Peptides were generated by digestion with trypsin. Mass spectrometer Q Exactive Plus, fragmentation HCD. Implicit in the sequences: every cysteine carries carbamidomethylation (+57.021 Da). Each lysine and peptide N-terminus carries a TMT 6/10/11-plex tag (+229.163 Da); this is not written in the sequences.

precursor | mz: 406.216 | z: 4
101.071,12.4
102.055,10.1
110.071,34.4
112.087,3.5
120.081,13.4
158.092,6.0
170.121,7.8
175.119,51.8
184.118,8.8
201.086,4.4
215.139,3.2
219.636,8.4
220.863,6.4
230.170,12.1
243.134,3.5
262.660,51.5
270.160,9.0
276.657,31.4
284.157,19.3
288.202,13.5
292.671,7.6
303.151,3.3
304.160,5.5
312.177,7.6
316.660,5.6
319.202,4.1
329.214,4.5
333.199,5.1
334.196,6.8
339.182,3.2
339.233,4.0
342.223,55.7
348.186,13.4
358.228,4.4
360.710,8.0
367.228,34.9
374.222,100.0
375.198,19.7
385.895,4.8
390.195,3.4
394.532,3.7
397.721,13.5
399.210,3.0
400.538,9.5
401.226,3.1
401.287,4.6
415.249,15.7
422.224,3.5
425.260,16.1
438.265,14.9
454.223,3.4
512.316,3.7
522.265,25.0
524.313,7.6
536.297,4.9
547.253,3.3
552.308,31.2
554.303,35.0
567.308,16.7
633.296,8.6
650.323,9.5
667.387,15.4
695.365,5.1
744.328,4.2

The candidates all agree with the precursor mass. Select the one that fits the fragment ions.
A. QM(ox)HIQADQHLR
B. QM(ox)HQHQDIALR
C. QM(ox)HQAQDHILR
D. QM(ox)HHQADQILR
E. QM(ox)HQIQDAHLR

Choose D, QM(ox)HHQADQILR. Number of matched b and y ions: 4 for A, 5 for B, 4 for C, 8 for D and 4 for E.

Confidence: 0.99
Fragment annotation:
m/z 101.071: immonium Q
m/z 110.071: immonium H
m/z 112.087: immonium R-NH3
m/z 158.092: y(1)-NH3
m/z 175.119: y(1)
m/z 230.170: intact tag
m/z 288.202: y(2)
m/z 303.151: b(5) 3+
m/z 358.228: b(1)
m/z 390.195: b(4) 2+
m/z 401.287: y(3)
m/z 454.223: b(5) 2+
m/z 512.316: y(4)-NH3
m/z 547.253: b(7) 2+
Another precursor seems to contribute: HAEQFAER, charge 3, m/z 406.21; its peaks: y(2) 304.160, y(3) 375.198, b(2) 438.265, y(4) 522.265, b(3) 567.308, y(5) 650.323, b(4) 695.365